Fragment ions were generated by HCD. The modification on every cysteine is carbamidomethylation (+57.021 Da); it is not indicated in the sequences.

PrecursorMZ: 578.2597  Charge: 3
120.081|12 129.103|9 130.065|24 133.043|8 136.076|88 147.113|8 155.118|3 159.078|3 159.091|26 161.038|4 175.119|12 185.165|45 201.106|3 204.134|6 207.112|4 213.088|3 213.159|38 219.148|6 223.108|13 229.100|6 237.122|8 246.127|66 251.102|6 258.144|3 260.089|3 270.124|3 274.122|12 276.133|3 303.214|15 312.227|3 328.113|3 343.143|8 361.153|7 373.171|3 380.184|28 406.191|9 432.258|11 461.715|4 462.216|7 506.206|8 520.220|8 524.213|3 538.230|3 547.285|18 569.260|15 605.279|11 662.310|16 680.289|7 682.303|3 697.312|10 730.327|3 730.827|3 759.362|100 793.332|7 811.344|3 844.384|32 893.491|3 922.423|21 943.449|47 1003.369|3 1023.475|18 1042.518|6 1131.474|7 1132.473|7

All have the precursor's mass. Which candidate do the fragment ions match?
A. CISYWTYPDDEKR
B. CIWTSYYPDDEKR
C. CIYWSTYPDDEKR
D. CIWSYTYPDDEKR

Which one? A, CISYWTYPDDEKR. b and y ions matched: 16 for A, 12 for B, 13 for C and 13 for D.

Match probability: 99%
Interpreted peaks: 759.362 (y6) | 136.076 (Y immonium) | 246.127 (a2) | 380.184 (y6^2+) | 159.091 (W immonium) | 922.423 (y7) | 547.285 (y4) | 1023.475 (y8) | 662.310 (y5) | 303.214 (y2) | 223.108 (int SY-28) | 274.122 (b2) | 175.119 (y1) | 432.258 (y3) | 605.279 (y9^2+) | 133.043 (a1) | 343.143 (b3-18) | 506.206 (b4-18) | 361.153 (b3) | 793.332 (b6-18) | 251.102 (int SY) | 461.715 (y7^2+) | 373.171 (int DEK) | 538.230 (int SYWT) | 730.827 (y11^2+ M+1) | 328.113 (int PDD) | 258.144 (int EK) | 730.327 (y11^2+) | 213.088 (int PD) | 524.213 (b4) | 811.344 (b6)